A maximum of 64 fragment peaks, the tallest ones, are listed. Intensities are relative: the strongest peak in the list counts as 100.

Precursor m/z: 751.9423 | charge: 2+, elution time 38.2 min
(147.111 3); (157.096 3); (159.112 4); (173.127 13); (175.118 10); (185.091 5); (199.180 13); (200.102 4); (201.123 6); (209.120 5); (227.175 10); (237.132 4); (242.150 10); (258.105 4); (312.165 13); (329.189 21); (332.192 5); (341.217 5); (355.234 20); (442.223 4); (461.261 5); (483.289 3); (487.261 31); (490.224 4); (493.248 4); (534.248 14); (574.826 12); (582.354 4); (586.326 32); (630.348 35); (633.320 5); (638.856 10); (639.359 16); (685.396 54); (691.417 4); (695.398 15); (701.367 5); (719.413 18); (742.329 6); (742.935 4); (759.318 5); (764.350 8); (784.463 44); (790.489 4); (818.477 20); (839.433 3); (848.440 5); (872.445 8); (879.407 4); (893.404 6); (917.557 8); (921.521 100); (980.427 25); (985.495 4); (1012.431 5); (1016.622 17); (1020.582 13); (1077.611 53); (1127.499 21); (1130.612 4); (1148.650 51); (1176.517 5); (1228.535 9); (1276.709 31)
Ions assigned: 175.118 y(1) +R, 329.189 y(3) +PG, 487.261 y(5) +GT, 586.326 y(6) +V, 685.396 y(7) +V, 784.463 y(8) +V, 921.521 y(9) +H, 461.261 y(9)++, 1020.582 y(10) +V, 1077.611 y(11) +G, 1148.650 y(12) +A, 574.826 y(12)++, 1276.709 y(13) +Q, 638.856 y(13)++, 695.398 y(14)++ +L, 227.175 b(2) +IL, 355.234 b(3) +Q, 483.289 b(5) +AG, 582.354 b(6) +V, 719.413 b(7) +H, 818.477 b(8) +V, 917.557 b(9) +V, 1016.622 b(10) +V, 312.165 y(3)-NH3, 630.348 y(13)-NH3++, 199.180 a(2), 691.417 a(7), 790.489 a(8), 742.935 parent-H2O++, 157.096 int. GV, 200.102 int. QA, 237.132 int. VH, 242.150 int. LQ, 639.359 y(13)++ M+1
Sequence: ILQAGVHVVVGTPGR 99%
Modified residues: none
Formula: C67H115N21O18
Precursor mass error: -1.9 ppm
Intensity explained: 77%
Backbone bonds with an ion: 12 of 14
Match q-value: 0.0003
Neutral mass: 1501.870 Da

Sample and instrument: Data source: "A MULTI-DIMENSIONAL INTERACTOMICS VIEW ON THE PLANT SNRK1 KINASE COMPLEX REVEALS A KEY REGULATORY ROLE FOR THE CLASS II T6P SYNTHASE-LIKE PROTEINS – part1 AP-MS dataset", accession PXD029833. The sample was sourced from Arabidopsis thaliana. The proteins underwent trypsin digestion.